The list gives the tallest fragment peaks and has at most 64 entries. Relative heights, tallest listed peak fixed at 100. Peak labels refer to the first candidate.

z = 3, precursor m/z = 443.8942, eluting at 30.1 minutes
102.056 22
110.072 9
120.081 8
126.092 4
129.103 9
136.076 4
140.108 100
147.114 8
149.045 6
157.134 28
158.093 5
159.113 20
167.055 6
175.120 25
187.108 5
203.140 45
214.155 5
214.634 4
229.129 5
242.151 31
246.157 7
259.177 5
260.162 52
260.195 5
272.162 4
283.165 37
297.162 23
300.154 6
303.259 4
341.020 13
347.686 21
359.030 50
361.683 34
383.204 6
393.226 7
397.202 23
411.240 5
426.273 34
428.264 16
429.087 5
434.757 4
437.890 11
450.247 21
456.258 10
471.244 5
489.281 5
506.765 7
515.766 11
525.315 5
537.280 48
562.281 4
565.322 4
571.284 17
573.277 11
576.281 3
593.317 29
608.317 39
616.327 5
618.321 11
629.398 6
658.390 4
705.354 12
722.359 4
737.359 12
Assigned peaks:
- E immonium, 102.056
- H immonium, 110.072
- F immonium, 120.081
- a_1, 157.134
- y_1-NH3, 158.093
- y_1, 175.120
- y_2-NH3, 229.129
- y_2, 246.157
- a_2, 272.162
- b_4^2, 297.162
- b_2, 300.154
- b_5^2, 361.683
- y_3, 393.226
- b_6^2, 397.202
- a_3, 428.264
- p-H2O^3, 437.890
- y_4, 450.247
- b_3, 456.258
- y_9^2, 515.766
- y_5, 537.280
- a_4, 565.322
- y_10^2, 573.277
- b_4, 593.317
- y_6, 608.317
- b_5, 722.359
- y_7, 737.359
Match: K[Propionyl]DRHEASGFAR - 0.70 / [Propionyl]-KDRHEASGFAR - 0.15
From protein: Splicing factor 45 (RBM17, Q96I25); Taxon: Homo sapiens; Precursor neutral mass: 1328.661 Da

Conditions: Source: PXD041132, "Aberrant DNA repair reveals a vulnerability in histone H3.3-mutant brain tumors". Source species: Homo sapiens. Sample details: strain: U2OS; material: cells (histone gel bands from total extract). Cleavage enzyme: trypsin. Instrument: Q Exactive HF, HCD.